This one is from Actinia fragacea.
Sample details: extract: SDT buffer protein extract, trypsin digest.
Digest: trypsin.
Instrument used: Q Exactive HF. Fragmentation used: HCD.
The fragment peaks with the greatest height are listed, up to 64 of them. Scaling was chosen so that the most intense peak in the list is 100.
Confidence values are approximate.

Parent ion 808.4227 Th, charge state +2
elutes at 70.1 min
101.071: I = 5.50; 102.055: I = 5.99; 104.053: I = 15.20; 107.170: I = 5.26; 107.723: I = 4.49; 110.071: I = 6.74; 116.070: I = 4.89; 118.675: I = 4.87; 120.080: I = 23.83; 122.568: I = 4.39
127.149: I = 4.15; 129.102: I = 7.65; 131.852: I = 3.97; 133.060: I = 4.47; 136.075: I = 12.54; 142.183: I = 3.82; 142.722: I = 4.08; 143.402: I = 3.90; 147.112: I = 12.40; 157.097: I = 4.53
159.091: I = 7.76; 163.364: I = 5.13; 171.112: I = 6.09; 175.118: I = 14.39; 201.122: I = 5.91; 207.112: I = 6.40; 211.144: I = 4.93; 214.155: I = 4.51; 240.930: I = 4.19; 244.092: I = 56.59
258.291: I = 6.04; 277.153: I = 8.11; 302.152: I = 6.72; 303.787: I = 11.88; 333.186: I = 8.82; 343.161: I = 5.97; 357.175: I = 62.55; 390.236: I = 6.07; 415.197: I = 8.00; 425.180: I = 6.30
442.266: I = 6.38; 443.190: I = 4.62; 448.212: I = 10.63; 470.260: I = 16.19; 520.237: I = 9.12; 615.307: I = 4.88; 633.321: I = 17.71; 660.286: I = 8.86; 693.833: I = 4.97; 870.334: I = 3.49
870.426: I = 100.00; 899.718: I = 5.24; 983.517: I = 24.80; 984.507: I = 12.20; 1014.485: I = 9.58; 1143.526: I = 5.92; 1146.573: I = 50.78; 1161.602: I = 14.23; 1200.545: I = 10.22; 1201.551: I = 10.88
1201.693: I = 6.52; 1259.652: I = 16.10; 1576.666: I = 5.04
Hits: {"DQLIYIPLPDDASR": "99%"}
PTMs: none; Calculated monoisotopic mass: 1614.8253 Da; Precursor error: +3.4 ppm; Matched intensity: 58%; Backbone bonds with an ion: 9 of 13; Protein: vesicle-fusing ATPase (LOC116302752, A0A6P8IMB3); Protein positions: 635-648; Neutral mass: 1614.831 Da; Cleavage: one end was not made by the enzyme; Residues the ladder does not order: D1-Q2, P7-L8, P9-D10, A12-S13
Annotated peaks: [(101.071, "Imm-Q"), (136.075, "Imm-Y"), (175.118, "y1"), (211.144, "int(IP)"), (244.092, "b2"), (277.153, "int(IY)"), (333.186, "y3"), (357.175, "b3"), (390.236, "int(LIY)"), (442.266, "a4"), (448.212, "y4"), (470.260, "b4"), (615.307, "b5-18"), (633.321, "b5"), (660.286, "y6"), (870.426, "y8"), (983.517, "y9"), (1146.573, "y10"), (1259.652, "y11")]